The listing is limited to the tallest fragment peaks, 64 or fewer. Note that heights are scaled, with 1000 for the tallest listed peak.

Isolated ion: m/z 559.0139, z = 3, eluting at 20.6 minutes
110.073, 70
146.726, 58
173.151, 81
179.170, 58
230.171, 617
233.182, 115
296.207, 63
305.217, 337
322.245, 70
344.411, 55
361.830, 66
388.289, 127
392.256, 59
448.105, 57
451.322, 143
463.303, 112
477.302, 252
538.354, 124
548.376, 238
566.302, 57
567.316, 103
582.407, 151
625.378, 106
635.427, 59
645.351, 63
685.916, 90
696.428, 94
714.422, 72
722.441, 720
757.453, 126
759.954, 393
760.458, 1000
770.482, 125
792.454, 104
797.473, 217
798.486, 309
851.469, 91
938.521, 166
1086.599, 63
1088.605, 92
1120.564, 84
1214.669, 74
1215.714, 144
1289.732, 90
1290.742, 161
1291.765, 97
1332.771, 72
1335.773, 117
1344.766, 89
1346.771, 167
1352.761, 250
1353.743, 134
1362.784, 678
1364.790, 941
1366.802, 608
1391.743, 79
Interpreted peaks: 451.322 (y1 +K(tmtpro)), 538.354 (y2 +S), 722.441 (y4 +PS), 938.521 (y6 +SE), 477.302 (b3 2+ +(tmtpro)-K(tmtpro)SE), 305.217 (tag ion)
Call: (tmtpro)-K(tmtpro)SEPSSK(tmtpro) [probable, 90%]
PTMs: a TMTpro tag on the N-terminus, a TMTpro tag on K1 and a TMTpro tag on K7 | Share of listed intensity explained: 16% | Cleavages seen: 4 of 6 | Precursor neutral mass: 1674.020 Da

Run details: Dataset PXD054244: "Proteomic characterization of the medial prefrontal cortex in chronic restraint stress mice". Sample organism: Mus musculus. Sample details: material: medial prefrontal cortex. enzyme=trypsin. Tandem mass spectra were obtained on Orbitrap Fusion Lumos.